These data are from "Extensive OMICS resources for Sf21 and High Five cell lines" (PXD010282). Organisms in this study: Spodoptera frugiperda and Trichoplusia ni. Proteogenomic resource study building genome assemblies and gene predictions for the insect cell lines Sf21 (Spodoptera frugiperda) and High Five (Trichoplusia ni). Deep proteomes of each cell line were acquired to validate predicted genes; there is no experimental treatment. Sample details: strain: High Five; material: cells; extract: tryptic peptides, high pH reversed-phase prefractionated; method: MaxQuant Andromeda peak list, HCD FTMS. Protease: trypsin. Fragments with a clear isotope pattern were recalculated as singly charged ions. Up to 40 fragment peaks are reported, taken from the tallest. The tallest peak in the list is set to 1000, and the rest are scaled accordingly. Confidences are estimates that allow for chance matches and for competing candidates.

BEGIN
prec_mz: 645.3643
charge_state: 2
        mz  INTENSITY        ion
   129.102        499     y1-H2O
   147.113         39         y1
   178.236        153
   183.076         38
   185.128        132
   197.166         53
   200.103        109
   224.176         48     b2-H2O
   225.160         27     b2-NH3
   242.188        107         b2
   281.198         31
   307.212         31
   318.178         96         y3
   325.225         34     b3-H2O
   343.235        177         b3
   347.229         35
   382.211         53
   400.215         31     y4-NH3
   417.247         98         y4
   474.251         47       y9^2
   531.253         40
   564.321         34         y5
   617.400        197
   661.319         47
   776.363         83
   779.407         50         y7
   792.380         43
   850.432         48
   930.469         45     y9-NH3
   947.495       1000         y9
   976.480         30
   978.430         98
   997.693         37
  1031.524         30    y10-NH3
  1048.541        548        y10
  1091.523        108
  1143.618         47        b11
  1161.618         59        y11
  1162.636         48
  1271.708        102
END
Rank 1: KLTPATNFVGNK [secure]
Precursor mass error: +0.1 ppm
Share of listed intensity explained: 67%
Measured neutral mass: 1288.714 Da